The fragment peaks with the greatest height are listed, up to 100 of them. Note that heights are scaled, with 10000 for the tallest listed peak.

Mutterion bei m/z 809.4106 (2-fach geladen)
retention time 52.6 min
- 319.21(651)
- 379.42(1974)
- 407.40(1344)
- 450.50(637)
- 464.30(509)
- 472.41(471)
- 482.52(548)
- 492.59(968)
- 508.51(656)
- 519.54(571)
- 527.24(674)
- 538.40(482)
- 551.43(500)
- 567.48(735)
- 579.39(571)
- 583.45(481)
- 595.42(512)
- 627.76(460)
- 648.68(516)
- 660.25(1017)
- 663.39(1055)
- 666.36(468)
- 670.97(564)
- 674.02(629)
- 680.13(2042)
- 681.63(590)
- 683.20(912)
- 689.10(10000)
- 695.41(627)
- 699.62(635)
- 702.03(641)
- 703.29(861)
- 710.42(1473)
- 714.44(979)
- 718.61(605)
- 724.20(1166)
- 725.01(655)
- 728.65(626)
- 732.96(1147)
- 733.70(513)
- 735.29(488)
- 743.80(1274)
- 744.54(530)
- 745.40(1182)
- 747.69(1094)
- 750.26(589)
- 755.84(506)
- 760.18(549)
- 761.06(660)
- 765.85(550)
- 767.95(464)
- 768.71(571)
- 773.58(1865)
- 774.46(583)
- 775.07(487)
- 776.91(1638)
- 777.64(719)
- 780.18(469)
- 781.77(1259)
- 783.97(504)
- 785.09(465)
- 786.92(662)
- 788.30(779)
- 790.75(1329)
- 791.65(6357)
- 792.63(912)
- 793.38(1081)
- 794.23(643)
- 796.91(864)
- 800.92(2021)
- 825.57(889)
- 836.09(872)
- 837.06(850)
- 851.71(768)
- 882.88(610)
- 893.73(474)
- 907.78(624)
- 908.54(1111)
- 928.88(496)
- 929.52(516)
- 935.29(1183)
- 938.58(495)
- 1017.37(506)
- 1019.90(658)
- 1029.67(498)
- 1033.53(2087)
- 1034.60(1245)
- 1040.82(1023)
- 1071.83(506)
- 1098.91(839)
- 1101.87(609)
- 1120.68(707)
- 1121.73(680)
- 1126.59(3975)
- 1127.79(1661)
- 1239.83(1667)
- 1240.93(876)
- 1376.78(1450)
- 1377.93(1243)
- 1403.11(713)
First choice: IQHLSTIDYVEDGK (near certain, 99%)
Molecular formula: C71H112N18O25; Calculated mass: 1616.8046 Da; Precursor error: +1.3 ppm; Bonds covered: 8 of 13; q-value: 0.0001; Protein's organism: Homo sapiens; Precursor neutral mass: 1616.807 Da; Order taken from the database: I1-Q2, Y9-E11, D12-K14
Annotation: y3+ (319.21), y6+ (710.42), y7+ (825.57), y8+ (938.58), y10+ (1126.59), y11+ (1239.83), y12+ (1376.78), y12++ (689.10), b3+ (379.42), b5+ (579.39), b8+ (908.54), b6-NH3+ (663.39), a4+ (464.30), a5+ (551.43), y10+ M+1 (1127.79), y11+ M+1 (1240.93), y12+ M+1 (1377.93)

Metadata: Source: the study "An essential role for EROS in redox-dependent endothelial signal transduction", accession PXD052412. The sample under study is from Homo sapiens. The digest was prepared with trypsin. The instrument was LTQ Orbitrap Elite, and the fragmentation method was CID. Low-resolution MS/MS; allow 0.5 m/z on fragment masses.